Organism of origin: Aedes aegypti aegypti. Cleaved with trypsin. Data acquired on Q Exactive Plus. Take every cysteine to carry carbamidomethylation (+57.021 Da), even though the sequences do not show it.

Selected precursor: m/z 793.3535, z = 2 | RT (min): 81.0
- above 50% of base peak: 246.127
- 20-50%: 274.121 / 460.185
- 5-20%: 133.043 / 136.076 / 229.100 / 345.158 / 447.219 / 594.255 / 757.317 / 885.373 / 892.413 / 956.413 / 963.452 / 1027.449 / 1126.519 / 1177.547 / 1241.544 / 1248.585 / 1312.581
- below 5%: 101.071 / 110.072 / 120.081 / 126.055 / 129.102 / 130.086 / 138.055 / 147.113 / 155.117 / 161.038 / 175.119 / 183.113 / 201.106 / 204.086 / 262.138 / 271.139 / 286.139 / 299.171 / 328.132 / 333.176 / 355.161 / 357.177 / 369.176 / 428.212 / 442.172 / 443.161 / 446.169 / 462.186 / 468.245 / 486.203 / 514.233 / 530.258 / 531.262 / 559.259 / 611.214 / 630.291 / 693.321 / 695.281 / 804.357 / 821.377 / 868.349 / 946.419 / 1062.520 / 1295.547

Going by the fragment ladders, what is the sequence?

The precursor ion at m/z 793.3535 carries charge 2+, so its neutral mass is 1584.692 Da.

From the C-terminus, the y series, with water plus one proton (19.018) as its origin:
y1 147.113: +128.095 = K
y2 262.138: +115.025 = D
y3 333.176: +71.038 = A
y4 447.219: +114.043 = N
y5 594.255: +147.036 = M(+15.99)
y6 757.317: +163.062 = Y
y7 885.373: +128.056 = Q
y8 956.413: +71.040 = A
y9 1027.449: +71.036 = A
y10 1126.519: +99.070 = V
y11 1241.544: +115.025 = D
y12 1312.581: +71.037 = A
Step from the final y ion to the whole peptide (MH+): 273.12 = a gap that fits C(+57.02) + L/I, or S + W (order open)

b series | from N-terminus | start H+ (1.007):
b2 274.121: +273.114 = a gap that fits C(+57.02) + L/I, or S + W (order open)
b3 345.158: +71.037 = A
b4 460.185: +115.027 = D
b5 559.259: +99.074 = V
b6 630.291: +71.032 = A

Reading, N- to C-terminus: (273.114 Da)ADVAAQYM(+15.99)NADK (unresolved stretches are given as masses).

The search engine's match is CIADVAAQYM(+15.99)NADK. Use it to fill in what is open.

273.114 = C(+57.02)I (calculated 273.115)
Total: 1584.691 Da calculated, 1584.692 Da from the precursor.

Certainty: 99%
Fragment annotation: 147.113 y1 | 262.138 y2 | 333.176 y3 | 447.219 y4 | 594.255 y5 | 757.317 y6 | 885.373 y7 | 956.413 y8 | 1027.449 y9 | 514.233 y9^2 | 1126.519 y10 | 1241.544 y11 | 1312.581 y12 | 274.121 b2 | 345.158 b3 | 460.185 b4 | 559.259 b5 | 630.291 b6 | 129.102 y1-18 | 130.086 y1-17 | 530.258 y5-64 | 693.321 y6-64 | 821.377 y7-64 | 868.349 y7-17 | 892.413 y8-64 | 963.452 y9-64 | 1062.520 y10-64 | 1177.547 y11-64 | 1248.585 y12-64 | 1295.547 y12-17 | 442.172 b4-18 | 133.043 a1 | 246.127 a2 | 531.262 a5 | 271.139 int(AAQ) | 286.139 int(ADV) | 357.177 int(ADVA) | 101.071 Q immonium | 136.076 Y immonium